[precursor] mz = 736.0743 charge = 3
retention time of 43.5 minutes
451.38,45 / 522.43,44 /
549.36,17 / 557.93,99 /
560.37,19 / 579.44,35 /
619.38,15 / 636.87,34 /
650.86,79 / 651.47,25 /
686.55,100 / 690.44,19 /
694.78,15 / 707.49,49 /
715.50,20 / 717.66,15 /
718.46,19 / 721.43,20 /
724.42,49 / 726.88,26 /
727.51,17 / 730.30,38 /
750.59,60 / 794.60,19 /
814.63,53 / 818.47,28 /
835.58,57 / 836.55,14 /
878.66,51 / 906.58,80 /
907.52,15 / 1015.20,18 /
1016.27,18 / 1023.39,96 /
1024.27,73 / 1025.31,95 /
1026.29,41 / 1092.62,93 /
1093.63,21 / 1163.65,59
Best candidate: [TMTpro]-SQVGSLTDAHAQQQK[TMTpro] (very strong, 99%)
Modified residues: a TMTpro tag on the N-terminus and a TMTpro tag on K15
Elemental formula: C81[13C]14H158N24[15N]4O31
Calculated monoisotopic mass: 2205.1999 Da
Explained intensity: 63%
Bond coverage: 8 of 14
Peak annotations: [(451.38, "y1"), (522.43, "y6++"), (557.93, "y7++"), (579.44, "y2"), (619.38, "b3"), (650.86, "b10++"), (686.55, "b11++"), (690.44, "y3-NH3"), (707.49, "y3"), (730.30, "prec-H2O+++"), (750.59, "b12++"), (794.60, "y12++"), (814.63, "b13++"), (818.47, "y4-NH3"), (835.58, "y4"), (836.55, "y4 13C"), (878.66, "b14++"), (906.58, "y5"), (907.52, "y5 13C"), (1092.62, "b8"), (1093.63, "b8 13C"), (1163.65, "b9")]

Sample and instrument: Sampled organism(s): Drosophila melanogaster. Experimental condition: material: larval brain; extract: streptavidin pull-down of biotinylated proteins. Digestion was done with trypsin. MS2 spectra: CID, acquired on Orbitrap Fusion Lumos. Fragment tolerance: 0.5 m/z.